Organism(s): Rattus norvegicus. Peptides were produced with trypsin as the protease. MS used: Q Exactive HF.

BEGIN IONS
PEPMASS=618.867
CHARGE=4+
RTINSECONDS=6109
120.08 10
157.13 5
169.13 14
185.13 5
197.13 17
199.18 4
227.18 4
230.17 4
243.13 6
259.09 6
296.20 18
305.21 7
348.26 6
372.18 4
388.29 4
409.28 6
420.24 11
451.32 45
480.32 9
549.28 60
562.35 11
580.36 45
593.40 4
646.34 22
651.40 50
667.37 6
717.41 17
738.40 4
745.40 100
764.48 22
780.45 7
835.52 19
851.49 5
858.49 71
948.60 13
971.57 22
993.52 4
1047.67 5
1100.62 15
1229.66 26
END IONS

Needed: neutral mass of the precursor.
Neutral mass = 4 × (m/z − 1.00728) = 2471.439 Da.

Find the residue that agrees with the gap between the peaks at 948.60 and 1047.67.
Delta = 99.07; match: valine (V) (residue mass 99.07).

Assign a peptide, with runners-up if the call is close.
(tmtpro)-DEPVLLEEPVVLALAEK(tmtpro) - 0.99

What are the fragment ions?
{"157.13": "int(LA-CO)", "169.13": "int(PV-CO)", "185.13": "int(LA)", "197.13": "int(PV)", "199.18": "int(LL-CO)", "227.18": "int(LL)", "243.13": "int(LE)", "259.09": "int(EE)", "296.20": "int(PVV)", "305.21": "tag ion", "372.18": "int(LEE)", "409.28": "int(PVVL)", "420.24": "b1", "451.32": "y1", "480.32": "int(PVVLA)", "549.28": "b2", "562.35": "y2-H2O", "580.36": "y2", "593.40": "int(PVVLAL)", "646.34": "b3", "651.40": "y3", "717.41": "a4", "745.40": "b4", "764.48": "y4", "835.52": "y5", "858.49": "b5", "948.60": "y6", "971.57": "b6", "1047.67": "y7", "1100.62": "b7", "1229.66": "b8"}

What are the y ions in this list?
y1, y2, y3, y4, y5, y6 and y7.

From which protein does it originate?
Aldo-keto reductase family 1 member A1 (Akr1a1, P51635), residues 224 to 240.

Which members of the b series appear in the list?
b1, b2, b3, b4, b5, b6, b7 and b8.

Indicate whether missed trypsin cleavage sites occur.
Zero missed sites.